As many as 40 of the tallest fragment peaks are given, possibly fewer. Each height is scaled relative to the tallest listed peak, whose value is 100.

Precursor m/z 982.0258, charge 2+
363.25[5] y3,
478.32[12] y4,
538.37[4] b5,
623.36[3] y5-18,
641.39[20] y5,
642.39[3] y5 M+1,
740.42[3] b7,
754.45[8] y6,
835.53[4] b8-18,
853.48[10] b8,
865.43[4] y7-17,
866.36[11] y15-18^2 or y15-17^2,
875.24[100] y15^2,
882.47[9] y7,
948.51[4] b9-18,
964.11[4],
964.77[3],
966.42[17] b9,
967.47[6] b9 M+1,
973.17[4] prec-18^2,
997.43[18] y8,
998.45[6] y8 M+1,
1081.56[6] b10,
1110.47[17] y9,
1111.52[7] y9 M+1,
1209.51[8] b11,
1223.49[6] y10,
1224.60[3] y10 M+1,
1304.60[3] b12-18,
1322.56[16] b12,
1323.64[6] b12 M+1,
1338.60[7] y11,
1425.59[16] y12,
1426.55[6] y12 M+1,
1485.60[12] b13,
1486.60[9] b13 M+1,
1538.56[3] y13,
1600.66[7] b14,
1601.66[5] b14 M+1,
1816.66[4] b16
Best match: ITPLLSDILDQIYDSEK
Certainty: strong, 90%
Other candidates: none in contention
Formula: C88H143N19O31
Calculated monoisotopic mass: 1962.0197 Da
Mass error: +8.8 ppm
Cleavages seen: 13 of 16
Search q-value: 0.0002
Measured neutral mass: 1962.037 Da

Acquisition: Species listed for the study: Bathymodiolus thermophilus and Bathymodiolus azoricus. Sample details: material: gill tissue. Proteolysis was carried out with trypsin. Fragment m/z values are accurate only to about 0.5.